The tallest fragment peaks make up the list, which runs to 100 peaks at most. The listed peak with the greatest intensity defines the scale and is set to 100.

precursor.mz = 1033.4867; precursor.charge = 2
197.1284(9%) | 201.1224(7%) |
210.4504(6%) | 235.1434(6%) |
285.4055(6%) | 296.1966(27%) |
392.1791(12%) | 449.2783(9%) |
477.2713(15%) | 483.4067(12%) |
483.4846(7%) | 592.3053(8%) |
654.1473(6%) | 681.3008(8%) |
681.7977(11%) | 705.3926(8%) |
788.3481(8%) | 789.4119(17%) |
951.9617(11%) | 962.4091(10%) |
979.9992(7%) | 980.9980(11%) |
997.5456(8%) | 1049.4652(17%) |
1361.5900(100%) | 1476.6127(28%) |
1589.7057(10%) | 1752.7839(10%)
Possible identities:
* ITVYLDPNTSSSSAYEYR	probable, 90%
Modifications: none; Matched intensity: 73%; Backbone bonds with an ion: 7 of 17; Protein: N-acetylmuramoyl-L-alanine amidase family protein (WMQ36_17495, A0ABV1DAF8); Observed mass: 2064.959 Da
Peaks accounted for:
mz,ion
197.1284,b2-H2O
201.1224,internal TV
296.1966,b3-H2O
392.1791,internal YLD
449.2783,a4
477.2713,b4
681.3008,y12^2
681.7977,y12^2 iso1
705.3926,b6
788.3481,y6
962.4091,y8
1049.4652,y9
1361.5900,y12
1476.6127,y13
1589.7057,y14
1752.7839,y15

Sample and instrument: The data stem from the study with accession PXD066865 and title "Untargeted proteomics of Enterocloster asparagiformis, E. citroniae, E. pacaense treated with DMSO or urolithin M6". Digestion: trypsin. The experiment used Orbitrap Fusion as its mass spectrometer.